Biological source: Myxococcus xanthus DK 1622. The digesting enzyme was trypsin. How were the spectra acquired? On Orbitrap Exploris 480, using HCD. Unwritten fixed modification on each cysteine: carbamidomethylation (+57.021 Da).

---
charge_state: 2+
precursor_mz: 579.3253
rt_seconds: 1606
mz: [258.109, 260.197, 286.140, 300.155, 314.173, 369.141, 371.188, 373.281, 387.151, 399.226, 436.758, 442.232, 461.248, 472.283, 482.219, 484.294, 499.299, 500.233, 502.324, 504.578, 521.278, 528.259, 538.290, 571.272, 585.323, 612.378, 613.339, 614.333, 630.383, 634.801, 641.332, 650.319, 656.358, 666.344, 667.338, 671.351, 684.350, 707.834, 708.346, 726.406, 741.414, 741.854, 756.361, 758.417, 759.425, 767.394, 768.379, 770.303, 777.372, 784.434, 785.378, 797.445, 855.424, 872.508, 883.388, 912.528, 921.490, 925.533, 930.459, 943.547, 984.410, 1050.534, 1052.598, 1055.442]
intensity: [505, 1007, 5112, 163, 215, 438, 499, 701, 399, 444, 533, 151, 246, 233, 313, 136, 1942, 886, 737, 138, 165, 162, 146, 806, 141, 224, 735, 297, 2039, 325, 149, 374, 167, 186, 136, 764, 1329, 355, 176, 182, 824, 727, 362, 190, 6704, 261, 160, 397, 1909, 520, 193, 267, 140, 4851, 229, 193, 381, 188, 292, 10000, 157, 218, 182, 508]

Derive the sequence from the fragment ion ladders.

Precursor m/z 579.3253 at 2+ works out to 1156.636 Da neutral mass.

Starting from water plus a proton (19.018), the y series reads from the C-terminus:
y2 260.197: +241.179 = a gap (could be K + L/I, in either order)
y3 373.281: +113.084 = L/I
y4 502.324: +129.043 = E
y5 630.383: +128.059 = Q
y6 759.425: +129.042 = E
y7 872.508: +113.083 = L/I
y8 943.547: +71.039 = A
Remainder from the last y ion to MH+: 214.10 = a gap (could be D + V, in either order)

From a start of one proton (1.007), the b ions read from the N-terminal end:
b(n) 286.140: +285.133 = a gap (could be E + R, or V + W, in either order)
b(n) 399.226: +113.086 = L/I

Result: [214.10 Da]ALEQEL[241.179 Da], incomplete where a mass is shown. Any L could be I.

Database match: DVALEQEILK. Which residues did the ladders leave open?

DV accounts for the 214.10 gap (calc. 214.095).
LK accounts for the 241.179 gap (calc. 241.179).
Calculated mass 1156.634 Da; observed 1156.636 Da.

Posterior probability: 0.99
Ion assignments: 260.20 y(2), 373.28 y(3), 502.32 y(4), 630.38 y(5), 759.43 y(6), 872.51 y(7), 436.76 y(7) 2+, 943.55 y(8), 286.14 b(3), 399.23 b(4), 612.38 y(5)-H2O, 741.41 y(6)-H2O, 925.53 y(8)-H2O, 258.11 EQ internal, 314.17 ALE internal, 369.14 EQE-H2O internal, 387.15 EQE internal, 442.23 ALEQ internal, 500.23 LEQE internal